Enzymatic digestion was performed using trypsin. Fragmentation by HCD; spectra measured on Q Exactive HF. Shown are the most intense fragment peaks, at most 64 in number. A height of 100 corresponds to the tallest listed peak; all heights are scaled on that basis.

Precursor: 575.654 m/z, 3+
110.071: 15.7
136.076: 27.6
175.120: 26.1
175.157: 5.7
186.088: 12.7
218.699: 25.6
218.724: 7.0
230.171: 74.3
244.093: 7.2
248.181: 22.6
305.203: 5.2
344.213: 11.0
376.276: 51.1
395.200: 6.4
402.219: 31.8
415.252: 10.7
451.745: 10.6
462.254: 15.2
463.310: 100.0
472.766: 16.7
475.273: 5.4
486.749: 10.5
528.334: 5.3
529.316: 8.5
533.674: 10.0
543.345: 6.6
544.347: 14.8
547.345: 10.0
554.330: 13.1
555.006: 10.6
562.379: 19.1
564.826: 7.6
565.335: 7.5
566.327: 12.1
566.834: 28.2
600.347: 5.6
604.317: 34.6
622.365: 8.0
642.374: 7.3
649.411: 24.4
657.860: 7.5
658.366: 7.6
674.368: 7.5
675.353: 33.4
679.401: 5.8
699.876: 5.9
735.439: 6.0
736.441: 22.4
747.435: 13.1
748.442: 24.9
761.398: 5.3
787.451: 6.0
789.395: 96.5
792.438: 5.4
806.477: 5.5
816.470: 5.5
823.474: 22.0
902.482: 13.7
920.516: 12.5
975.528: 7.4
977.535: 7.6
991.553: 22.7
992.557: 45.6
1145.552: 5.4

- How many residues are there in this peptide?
  13 amino acid residues.

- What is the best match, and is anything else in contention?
  #1 [+229.1629]-ASSEANISSSVSK[+229.1629] | 99%

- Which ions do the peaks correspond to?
  intact tag	230.17
y1	376.28
y2	463.31
b3	475.27
y3	562.38
b4	604.32
y4	649.41
b5	675.35
y5	736.44
a6	761.40
b6	789.40
y6	823.47
b7	902.48

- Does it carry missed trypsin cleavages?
  Missed cleavages: none.